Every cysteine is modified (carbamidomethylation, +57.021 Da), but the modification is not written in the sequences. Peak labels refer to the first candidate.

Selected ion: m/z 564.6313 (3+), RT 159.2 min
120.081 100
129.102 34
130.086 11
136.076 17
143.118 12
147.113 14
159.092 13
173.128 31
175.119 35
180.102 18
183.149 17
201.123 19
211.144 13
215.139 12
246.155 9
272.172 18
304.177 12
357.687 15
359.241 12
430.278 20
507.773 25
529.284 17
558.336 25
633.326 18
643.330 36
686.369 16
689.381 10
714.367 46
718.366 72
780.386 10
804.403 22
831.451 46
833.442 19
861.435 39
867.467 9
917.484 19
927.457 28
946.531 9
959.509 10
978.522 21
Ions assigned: y1 +R (175.119), y2 +A (246.155), y3 +L (359.241), y4 +A (430.278), y5 +Q (558.336), y6 +C (718.366), y7 +I (831.451), y8 +F (978.522), b2 +RF (304.177), b4 +PQ (529.284), b5 +N (643.330), b6 +A (714.367), b6 2+ (357.687), b7 +F (861.435), a6 (686.369), a7 (833.442), imm. F (120.081)
Candidate peptides:
  RFPQNAFICQALAR	99%
Mods: only the fixed ones | Calculated mass: 1690.8726 Da | Precursor mass error: -0.3 ppm | Intensity explained: 58% | Cleavages seen: 11 of 13 | Protein match: Sterile alpha motif domain-containing protein 9-like (SAMD9L, Q8IVG5) | Position in protein: 1077-1090 | Taxon: Homo sapiens

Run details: Taxonomy: Homo sapiens. The protease used was trypsin. MS2 fragmentation method: HCD.